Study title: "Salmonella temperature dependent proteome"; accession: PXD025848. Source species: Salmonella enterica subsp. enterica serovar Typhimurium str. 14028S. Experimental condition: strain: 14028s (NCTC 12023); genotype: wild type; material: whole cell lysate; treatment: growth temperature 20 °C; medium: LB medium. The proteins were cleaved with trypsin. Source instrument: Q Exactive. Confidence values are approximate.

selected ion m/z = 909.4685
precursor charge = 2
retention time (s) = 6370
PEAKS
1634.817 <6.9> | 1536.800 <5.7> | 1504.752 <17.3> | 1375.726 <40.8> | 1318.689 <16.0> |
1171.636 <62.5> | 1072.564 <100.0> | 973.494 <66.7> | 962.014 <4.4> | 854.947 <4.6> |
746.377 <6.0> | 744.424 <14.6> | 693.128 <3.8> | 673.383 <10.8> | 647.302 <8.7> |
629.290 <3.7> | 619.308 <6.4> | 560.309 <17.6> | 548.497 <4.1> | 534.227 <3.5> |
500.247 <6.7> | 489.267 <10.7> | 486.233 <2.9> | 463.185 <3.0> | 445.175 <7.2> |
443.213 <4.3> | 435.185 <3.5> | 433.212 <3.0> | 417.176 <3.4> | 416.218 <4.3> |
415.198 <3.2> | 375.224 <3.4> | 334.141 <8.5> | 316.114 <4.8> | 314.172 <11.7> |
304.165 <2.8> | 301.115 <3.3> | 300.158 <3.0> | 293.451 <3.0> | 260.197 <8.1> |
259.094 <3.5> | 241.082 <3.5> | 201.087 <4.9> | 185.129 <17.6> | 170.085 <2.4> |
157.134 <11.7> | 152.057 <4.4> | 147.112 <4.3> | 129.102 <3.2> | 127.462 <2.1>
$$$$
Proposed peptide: LAEEGFVVNDALANDLK (prob. 99%)
Mods: none
Precursor error: +1.0 ppm
Matched intensity: 85%
Cleavages seen: 14 of 16
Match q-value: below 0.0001
Fragment assignments: [(129.102, "y1-H2O+"), (147.112, "y1+"), (157.134, "a2+"), (185.129, "b2+"), (201.087, "int(AE)"), (241.082, "int(EE-H2O)"), (259.094, "int(EE)"), (260.197, "y2+"), (301.115, "int(NDA)"), (304.165, "int(GFV)"), (314.172, "b3+"), (316.114, "int(EEG)"), (334.141, "int(EGF)"), (375.224, "y3+"), (443.213, "b4+"), (463.185, "int(EEGF)"), (489.267, "y4+"), (560.309, "y5+"), (619.308, "a6+"), (629.290, "b6-H2O+"), (647.302, "b6+"), (673.383, "y6+"), (744.424, "y7+"), (746.377, "b7+"), (973.494, "y9+"), (1072.564, "y10+"), (1171.636, "y11+"), (1318.689, "y12+"), (1375.726, "y13+"), (1504.752, "y14+")]